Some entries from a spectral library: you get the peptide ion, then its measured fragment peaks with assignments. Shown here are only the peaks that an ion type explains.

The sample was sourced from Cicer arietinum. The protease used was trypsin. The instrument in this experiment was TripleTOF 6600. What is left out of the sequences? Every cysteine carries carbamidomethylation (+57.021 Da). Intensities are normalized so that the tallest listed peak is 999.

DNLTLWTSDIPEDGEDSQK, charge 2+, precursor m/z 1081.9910
1004.419: 999 y9
230.077: 338 b2
426.200: 337 b4-H2O
1420.620: 231 y13
663.295: 224 y6
643.221: 202 PEDGED internal
1117.492: 181 y10
778.323: 180 y7
986.403: 157 y9-H2O
362.202: 135 y3
444.203: 135 b4
539.272: 112 b5-H2O
159.092: 90 immonium W
528.196: 90 PEDGE internal
477.230: 69 y4
743.364: 67 b6
212.071: 67 b2-H2O
1232.510: 67 y11
827.389: 49 b7-NH3
275.172: 45 y2
606.265: 45 y5
844.424: 45 b7
1214.515: 45 y11-H2O
907.349: 24 y8
Estimated confidence: firm, 99%

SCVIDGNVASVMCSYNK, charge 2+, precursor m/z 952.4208
248.071: 999 b2
802.318: 528 y6
1444.640: 457 y13
1059.469: 378 y9
347.138: 377 b3
511.258: 306 y4
671.281: 306 y5
988.415: 302 y8
1329.612: 231 y12
261.154: 226 y2
728.299: 151 b7-H2O
1041.433: 151 y9-H2O
1158.533: 151 y10
1215.549: 63 b12-H2O
Estimated confidence: firm, 99%

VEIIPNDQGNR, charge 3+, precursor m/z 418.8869
346.182: 999 y3
342.203: 813 b3
229.120: 737 b2
800.362: 514 y7
455.288: 496 b4
327.130: 370 PND internal
589.275: 340 y5
212.105: 331 PN internal
474.245: 301 y4
457.217: 271 y4-NH3
201.122: 213 a2
552.336: 155 b5
356.219: 151 EII internal
392.173: 151 y7-NH3++
455.186: 120 PNDQ internal
666.380: 90 b6
703.309: 71 y6
686.280: 60 y6-NH3
Estimated confidence: firm, 99%

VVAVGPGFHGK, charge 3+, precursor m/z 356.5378
699.362: 999 y7
171.151: 606 a2
199.145: 598 b2
642.340: 151 y6
545.290: 128 y5
Estimated confidence: firm, 99%

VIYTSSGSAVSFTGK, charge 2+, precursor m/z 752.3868
185.164: 999 a2
136.075: 615 immonium Y
1291.617: 484 y13
1027.496: 385 y11
539.289: 384 y5
452.253: 307 y4
1128.543: 307 y12
213.157: 230 b2
853.453: 230 y9
709.387: 180 y7
277.152: 154 IY internal
376.220: 154 b3
638.347: 154 y6
1273.605: 64 y13-H2O
Estimated confidence: firm, 99%